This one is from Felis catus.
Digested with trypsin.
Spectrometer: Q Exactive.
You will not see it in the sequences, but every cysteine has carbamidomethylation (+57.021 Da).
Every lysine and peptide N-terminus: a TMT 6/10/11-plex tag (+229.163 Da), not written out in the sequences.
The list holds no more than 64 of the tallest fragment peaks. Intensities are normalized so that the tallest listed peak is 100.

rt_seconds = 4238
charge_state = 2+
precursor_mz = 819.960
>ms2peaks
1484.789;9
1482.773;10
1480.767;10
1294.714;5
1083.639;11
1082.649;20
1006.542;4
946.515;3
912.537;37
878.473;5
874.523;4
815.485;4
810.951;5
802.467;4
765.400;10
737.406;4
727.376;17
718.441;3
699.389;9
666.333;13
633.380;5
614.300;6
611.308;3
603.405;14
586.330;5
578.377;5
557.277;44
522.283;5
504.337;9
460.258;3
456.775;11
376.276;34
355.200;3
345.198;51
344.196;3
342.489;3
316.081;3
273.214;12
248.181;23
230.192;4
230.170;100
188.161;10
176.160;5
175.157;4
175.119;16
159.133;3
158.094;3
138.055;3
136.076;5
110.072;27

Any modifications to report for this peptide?
Yes. Modification(s): deamidation on N3.

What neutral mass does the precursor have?
The expression (m/z − 1.00728) × 2 evaluates to 1637.905 Da.

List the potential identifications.
1. DPN(deam)GLPPDVQK | confident, 99%

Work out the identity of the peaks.
* 230.17 = cleaved tag
* 345.20 = b1
* 376.28 = y1
* 456.78 = y6^2
* 504.34 = y2
* 557.28 = b3
* 603.41 = y3
* 614.30 = b4
* 699.39 = a5
* 718.44 = y4
* 727.38 = b5
* 810.95 = precursor-18^2
* 815.49 = y5
* 912.54 = y6
* 1082.65 = y8
* 1294.71 = y10